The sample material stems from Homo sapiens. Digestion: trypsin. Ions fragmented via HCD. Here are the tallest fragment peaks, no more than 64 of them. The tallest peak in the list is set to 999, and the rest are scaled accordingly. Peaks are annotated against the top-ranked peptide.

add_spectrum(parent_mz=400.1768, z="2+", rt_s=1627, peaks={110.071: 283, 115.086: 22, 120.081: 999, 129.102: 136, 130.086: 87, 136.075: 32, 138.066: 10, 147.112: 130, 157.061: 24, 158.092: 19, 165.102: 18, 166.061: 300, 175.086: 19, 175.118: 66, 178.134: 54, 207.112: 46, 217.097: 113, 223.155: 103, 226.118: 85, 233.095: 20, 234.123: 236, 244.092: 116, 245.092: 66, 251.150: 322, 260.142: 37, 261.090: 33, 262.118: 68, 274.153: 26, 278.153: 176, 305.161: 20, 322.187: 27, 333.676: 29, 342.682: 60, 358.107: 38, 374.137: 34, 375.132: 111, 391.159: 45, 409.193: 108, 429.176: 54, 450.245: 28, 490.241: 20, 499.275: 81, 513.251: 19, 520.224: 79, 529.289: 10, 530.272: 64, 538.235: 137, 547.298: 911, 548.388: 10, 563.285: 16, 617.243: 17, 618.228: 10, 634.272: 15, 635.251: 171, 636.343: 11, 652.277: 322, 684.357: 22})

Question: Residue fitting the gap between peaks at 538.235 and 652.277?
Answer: For a gap of 114.042, the match is asparagine (N), with residue mass 114.043.

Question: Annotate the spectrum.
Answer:
147.112  y1
278.153  y2
409.193  y3
538.235  y4
652.277  y5
262.118  b2
391.159  b3
129.102  y1-H2O
130.086  y1-NH3
260.142  y2-H2O
520.224  y4-H2O
634.272  y5-H2O
635.251  y5-NH3
245.092  b2-NH3
374.137  b3-NH3
234.123  a2
233.095  internal EM-CO
244.092  internal NE
261.090  internal EM
375.132  internal NEM
120.081  F immonium

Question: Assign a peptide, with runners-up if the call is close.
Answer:
- FNEMMK (confidence 99%)

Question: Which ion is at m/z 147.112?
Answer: m/z 147.112 is y1: the last residue (K), charge 1+.

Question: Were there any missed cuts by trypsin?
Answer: No site was missed.

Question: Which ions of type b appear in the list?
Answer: b2 and b3.